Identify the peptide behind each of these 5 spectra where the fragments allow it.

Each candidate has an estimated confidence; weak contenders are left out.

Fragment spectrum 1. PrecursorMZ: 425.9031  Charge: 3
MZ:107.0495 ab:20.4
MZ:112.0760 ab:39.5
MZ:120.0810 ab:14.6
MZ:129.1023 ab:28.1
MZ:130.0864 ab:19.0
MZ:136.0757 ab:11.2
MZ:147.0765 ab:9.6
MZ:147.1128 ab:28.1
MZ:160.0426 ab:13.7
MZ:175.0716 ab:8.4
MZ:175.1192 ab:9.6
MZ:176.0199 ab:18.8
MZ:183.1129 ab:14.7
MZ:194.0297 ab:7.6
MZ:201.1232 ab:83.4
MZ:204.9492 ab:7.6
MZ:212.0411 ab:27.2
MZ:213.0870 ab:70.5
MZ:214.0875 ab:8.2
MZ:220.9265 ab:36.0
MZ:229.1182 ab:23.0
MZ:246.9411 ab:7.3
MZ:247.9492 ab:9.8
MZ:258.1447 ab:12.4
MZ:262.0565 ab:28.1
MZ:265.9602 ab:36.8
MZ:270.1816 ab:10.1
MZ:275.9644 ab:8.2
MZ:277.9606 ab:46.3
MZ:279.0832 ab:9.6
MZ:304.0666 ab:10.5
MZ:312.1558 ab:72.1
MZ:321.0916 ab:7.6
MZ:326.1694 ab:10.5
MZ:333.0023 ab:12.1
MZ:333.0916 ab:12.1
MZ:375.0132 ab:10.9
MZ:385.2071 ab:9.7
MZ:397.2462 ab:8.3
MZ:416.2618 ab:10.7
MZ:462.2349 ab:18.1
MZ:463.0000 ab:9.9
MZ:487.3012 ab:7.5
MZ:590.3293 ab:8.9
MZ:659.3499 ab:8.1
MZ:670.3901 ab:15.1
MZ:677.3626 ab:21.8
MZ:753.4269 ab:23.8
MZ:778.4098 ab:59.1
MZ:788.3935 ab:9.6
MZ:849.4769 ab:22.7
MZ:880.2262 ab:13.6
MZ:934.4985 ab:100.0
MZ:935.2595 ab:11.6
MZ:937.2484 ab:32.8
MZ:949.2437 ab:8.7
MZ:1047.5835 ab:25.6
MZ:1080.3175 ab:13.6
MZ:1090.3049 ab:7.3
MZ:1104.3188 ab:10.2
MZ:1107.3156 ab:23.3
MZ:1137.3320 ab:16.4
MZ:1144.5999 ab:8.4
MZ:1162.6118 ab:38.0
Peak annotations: 147.1128 y1 +K | 462.2349 y3 +WE | 590.3293 y4 +K | 677.3626 y5 +S | 778.4098 y6 +T | 934.4985 y7 +K[+27.9949] | 1047.5835 y8 +I | 1162.6118 y9 +D | 229.1182 b2 +LD | 129.1023 y1-H2O | 130.0864 y1-NH3 | 258.1447 y2-H2O | 659.3499 y5-H2O | 1144.5999 y9-H2O | 201.1232 a2 | 385.2071 internal-DIK[+27.9949]
Best match: LDIK[+27.9949]TSKWEK
Reliability: 90%

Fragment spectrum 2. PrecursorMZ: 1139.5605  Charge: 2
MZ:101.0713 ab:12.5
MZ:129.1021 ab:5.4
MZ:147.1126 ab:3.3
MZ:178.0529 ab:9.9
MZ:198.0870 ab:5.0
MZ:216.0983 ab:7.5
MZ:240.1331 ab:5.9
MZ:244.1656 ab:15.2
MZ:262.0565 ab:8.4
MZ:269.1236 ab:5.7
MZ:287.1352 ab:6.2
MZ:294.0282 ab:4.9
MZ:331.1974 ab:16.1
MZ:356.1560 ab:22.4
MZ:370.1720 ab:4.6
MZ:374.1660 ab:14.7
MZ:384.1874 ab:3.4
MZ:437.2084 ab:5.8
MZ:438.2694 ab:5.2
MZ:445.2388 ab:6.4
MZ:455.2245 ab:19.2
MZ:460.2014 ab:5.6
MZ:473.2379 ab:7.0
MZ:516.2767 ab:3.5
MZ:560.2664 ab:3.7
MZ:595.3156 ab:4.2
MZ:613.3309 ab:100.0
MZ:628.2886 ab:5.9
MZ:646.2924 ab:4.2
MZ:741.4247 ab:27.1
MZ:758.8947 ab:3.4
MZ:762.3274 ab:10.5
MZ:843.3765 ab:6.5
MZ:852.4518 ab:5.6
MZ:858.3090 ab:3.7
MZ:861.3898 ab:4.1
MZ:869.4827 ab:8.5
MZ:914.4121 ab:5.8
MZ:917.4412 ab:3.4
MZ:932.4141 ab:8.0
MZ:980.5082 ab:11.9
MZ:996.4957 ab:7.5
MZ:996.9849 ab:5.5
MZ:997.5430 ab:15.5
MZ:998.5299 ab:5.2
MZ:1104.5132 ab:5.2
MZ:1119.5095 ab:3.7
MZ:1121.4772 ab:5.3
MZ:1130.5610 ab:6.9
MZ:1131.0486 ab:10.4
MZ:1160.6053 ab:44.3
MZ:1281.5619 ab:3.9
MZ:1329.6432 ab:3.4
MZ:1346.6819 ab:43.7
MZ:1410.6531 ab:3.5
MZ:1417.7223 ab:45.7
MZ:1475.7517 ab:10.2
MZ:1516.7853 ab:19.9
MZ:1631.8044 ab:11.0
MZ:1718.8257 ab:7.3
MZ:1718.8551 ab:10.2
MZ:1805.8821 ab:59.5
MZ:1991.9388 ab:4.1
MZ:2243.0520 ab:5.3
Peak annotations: 147.1126 y1 +K | 244.1656 y2 +P | 331.1974 y3 +S | 516.2767 y5 +GQ | 613.3309 y6 +P | 741.4247 y7 +K | 869.4827 y8 +Q | 997.5430 y9 +Q | 1160.6053 y10 +Y | 1346.6819 y11 +W | 1417.7223 y12 +A | 1516.7853 y13 +V | 758.8947 y13^2 | 1631.8044 y14 +D | 1718.8551 y15 +S | 287.1352 b3 +ASQ | 129.1021 y1-H2O | 595.3156 y6-H2O | 852.4518 y8-NH3 | 980.5082 y9-NH3 | 269.1236 b3-H2O | 198.0870 internal-SQ-H2O | 216.0983 internal-SQ | 370.1720 internal-PGQS | 101.0713 Imm-Q
Best match: ASQNVGSDVAWYQQKPGQSPK picked at isotope +3
Reliability: 85%
Not ruled out: ASQN[+0.9840]VGSDVAWYQQKPGQSPK picked at isotope +2 (prob. 15%)

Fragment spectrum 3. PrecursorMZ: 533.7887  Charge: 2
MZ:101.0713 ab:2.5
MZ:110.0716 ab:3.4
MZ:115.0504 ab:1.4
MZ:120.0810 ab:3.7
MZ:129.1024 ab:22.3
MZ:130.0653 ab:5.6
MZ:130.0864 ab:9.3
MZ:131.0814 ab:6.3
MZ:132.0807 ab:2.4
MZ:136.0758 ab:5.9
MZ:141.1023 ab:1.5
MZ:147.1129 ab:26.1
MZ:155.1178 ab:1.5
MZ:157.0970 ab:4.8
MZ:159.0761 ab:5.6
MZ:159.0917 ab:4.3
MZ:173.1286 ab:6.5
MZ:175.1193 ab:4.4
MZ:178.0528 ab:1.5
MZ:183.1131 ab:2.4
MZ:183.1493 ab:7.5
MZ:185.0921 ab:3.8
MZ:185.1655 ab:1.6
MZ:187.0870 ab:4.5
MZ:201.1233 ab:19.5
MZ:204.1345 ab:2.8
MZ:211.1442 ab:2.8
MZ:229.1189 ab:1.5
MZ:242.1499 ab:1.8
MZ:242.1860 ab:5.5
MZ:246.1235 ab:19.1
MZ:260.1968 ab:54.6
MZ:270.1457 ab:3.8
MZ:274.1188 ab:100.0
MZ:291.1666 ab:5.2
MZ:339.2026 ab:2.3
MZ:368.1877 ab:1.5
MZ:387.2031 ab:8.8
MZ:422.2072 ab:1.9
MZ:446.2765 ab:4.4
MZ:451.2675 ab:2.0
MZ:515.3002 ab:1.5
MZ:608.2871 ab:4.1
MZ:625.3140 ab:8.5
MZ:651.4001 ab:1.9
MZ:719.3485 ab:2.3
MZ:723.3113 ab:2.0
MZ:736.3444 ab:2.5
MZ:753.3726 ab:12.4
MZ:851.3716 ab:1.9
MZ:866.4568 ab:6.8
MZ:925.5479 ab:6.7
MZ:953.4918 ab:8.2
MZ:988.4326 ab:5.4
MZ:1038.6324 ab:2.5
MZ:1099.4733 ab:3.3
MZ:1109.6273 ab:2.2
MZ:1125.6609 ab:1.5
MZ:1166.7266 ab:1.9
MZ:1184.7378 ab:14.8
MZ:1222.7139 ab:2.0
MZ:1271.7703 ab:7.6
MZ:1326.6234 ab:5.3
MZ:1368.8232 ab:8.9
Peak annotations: 175.1193 y1 +R | 451.2675 y3 +YL | 625.3140 y4 +C[+71.0371] | 753.3726 y5 +Q | 866.4568 y6 +I | 953.4918 y7 +S | 201.1233 b2 +LS | 608.2871 y4-NH3 | 736.3444 y5-NH3 | 183.1131 b2-H2O | 173.1286 a2 | 101.0713 Imm-Q | 136.0758 Imm-Y
Best match: LSIQC[+71.0371]YLR
Reliability: 90%

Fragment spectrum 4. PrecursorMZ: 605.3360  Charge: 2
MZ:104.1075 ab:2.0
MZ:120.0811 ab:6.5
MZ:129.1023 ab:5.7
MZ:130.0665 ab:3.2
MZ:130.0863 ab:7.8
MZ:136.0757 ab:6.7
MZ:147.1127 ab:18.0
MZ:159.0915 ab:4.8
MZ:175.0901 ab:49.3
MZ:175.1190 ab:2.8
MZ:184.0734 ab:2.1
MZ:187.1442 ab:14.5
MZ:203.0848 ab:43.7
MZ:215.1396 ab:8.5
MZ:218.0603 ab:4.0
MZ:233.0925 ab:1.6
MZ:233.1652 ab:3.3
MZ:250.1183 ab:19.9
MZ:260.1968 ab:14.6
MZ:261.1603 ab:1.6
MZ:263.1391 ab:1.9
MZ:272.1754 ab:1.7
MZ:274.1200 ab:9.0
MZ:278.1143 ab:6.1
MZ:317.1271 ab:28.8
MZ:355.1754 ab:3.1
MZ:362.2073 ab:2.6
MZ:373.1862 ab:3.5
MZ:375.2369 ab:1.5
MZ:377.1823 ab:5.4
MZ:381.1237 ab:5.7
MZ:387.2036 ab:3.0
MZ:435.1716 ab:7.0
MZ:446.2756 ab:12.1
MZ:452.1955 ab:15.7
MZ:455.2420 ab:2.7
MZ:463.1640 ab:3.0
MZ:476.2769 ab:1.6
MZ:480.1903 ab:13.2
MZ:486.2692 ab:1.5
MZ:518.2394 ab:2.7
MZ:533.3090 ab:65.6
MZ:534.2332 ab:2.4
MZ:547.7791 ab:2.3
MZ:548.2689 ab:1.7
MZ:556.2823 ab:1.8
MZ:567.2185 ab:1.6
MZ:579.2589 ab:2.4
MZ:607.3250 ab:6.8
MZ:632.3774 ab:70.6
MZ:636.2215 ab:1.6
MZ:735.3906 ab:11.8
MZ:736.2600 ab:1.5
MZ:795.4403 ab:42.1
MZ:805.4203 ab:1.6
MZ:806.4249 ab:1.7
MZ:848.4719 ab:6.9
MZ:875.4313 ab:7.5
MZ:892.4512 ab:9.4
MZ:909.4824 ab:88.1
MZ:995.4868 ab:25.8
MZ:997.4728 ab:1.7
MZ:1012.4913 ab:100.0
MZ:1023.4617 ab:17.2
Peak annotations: 175.1190 y1 +R | 375.2369 y3 +SL | 476.2769 y4 +T | 607.3250 y5 +M | 735.3906 y6 +Q | 848.4719 y7 +L | 215.1396 b2 +TL | 362.2073 b3 +F | 187.1442 a2 | 120.0811 Imm-F
Best match: TLFLQMTSLR
Reliability: 75%
Not ruled out: none of these (prob. 25%)

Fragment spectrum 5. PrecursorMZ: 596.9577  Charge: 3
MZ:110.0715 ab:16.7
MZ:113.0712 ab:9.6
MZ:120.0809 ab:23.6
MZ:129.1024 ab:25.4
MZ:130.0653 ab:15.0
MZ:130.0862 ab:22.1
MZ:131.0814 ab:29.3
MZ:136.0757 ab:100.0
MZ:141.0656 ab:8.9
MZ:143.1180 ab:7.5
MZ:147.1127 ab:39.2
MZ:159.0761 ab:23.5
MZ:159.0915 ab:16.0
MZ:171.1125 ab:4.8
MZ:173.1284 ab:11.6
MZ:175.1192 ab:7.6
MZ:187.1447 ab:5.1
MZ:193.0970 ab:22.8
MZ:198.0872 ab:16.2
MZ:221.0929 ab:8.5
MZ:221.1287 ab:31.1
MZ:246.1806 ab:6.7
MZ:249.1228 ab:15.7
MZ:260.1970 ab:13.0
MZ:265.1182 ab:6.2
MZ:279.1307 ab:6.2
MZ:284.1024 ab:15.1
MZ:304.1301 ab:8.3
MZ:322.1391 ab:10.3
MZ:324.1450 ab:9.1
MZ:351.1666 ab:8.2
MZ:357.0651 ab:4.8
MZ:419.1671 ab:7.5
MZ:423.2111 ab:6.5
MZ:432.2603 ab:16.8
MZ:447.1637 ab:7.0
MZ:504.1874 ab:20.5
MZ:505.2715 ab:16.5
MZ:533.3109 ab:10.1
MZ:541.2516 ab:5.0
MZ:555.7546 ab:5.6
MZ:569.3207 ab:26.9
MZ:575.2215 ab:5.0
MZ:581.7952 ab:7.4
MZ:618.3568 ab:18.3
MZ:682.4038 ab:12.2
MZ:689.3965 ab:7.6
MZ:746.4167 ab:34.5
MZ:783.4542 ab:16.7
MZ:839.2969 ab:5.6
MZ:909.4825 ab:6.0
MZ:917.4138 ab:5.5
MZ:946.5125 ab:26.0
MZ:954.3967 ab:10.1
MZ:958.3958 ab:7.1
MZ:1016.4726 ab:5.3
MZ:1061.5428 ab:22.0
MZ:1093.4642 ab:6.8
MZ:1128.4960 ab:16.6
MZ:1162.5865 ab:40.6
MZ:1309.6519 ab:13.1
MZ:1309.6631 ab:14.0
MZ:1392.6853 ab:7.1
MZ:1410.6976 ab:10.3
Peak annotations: 147.1127 y1 +K | 246.1806 y2 +V | 432.2603 y3 +W | 569.3207 y4 +H | 682.4038 y5 +I | 783.4542 y6 +T | 946.5125 y7 +Y | 1061.5428 y8 +D | 1162.5865 y9 +T | 581.7952 y9^2 | 1309.6631 y10 +F | 1410.6976 y11 +T | 159.0761 b2 +AS | 129.1024 y1-H2O | 130.0862 y1-NH3 | 1392.6853 y11-H2O | 141.0656 b2-H2O | 198.0872 b3-H2O | 131.0814 a2 | 193.0970 internal-GY-CO | 221.0929 internal-GY | 221.1287 internal-TF-CO | 249.1228 internal-TF | 265.1182 internal-YT | 304.1301 internal-GYT-H2O | 322.1391 internal-GYT | 324.1450 internal-HW | 423.2111 internal-HWV | 110.0715 Imm-H | 120.0809 Imm-F | 136.0757 Imm-Y | 159.0915 Imm-W
Best match: ASGYTFTDYTIHWVK
Reliability: 75%
Not ruled out: none of these (prob. 25%)

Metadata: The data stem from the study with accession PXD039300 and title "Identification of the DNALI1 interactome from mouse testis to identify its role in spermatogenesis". Source species: Mus musculus. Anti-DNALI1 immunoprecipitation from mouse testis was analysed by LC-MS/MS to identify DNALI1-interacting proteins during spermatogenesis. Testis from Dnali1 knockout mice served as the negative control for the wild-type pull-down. Proteins were digested with trypsin. The peak lists were processed by MaxQuant, which moves fragments of known charge to their 1+ m/z.